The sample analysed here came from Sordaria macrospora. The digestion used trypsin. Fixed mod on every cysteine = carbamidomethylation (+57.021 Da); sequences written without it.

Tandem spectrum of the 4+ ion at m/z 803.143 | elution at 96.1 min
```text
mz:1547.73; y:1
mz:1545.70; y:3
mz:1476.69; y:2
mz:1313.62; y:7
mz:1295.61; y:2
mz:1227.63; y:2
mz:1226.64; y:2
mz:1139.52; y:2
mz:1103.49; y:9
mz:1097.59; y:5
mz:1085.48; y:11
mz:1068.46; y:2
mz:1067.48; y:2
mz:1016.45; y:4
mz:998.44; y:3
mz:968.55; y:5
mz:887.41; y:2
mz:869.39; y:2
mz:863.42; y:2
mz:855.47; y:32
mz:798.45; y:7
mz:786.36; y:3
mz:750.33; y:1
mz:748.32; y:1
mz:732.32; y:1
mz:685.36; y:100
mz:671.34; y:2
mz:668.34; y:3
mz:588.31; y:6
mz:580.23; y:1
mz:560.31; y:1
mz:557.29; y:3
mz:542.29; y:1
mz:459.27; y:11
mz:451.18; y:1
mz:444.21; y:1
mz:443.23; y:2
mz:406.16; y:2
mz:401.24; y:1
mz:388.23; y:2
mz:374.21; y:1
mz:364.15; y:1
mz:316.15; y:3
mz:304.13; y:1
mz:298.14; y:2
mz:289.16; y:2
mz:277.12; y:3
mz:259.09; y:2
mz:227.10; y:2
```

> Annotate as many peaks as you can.
227.10 PE internal; 259.09 EE internal; 277.12 FE internal; 289.16 y2; 298.14 b3-H2O; 316.15 b3; 364.15 SFE internal; 374.21 PLY internal; 388.23 y3; 406.16 FEE internal; 451.18 SSFE internal; 459.27 y4; 557.29 b5; 560.31 PLYSV internal; 588.31 y5; 668.34 y6-NH3; 671.34 b6; 685.36 y6; 786.36 b7; 798.45 y7; 855.47 y8; 869.39 b8-H2O; 887.41 b8; 968.55 y9; 998.44 b9-H2O; 1016.45 b9; 1085.48 b10-H2O; 1097.59 y10; 1103.49 b10; 1226.64 y11; 1295.61 b12-H2O; 1313.62 b12; 1476.69 b13; 1545.70 b14-H2O

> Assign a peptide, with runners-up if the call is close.
  LSDLQNDTESPLYSVSSFEELGLPEAVNR - near certain, 99%

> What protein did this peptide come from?
RNA helicase (SMACR_03227, A0A8S8ZZ79), residues 59 to 87.

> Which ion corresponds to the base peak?
The m/z 685.36 peak is y6, meaning the last 6 residues (PEAVNR), charge 1+.

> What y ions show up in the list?
y2, y3, y4, y5, y6, y7, y8, y9, y10 and y11.

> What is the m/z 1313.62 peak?
The signal at m/z 1313.62 corresponds to b12, namely the first 12 residues (LSDLQNDTESPL), charge 1+.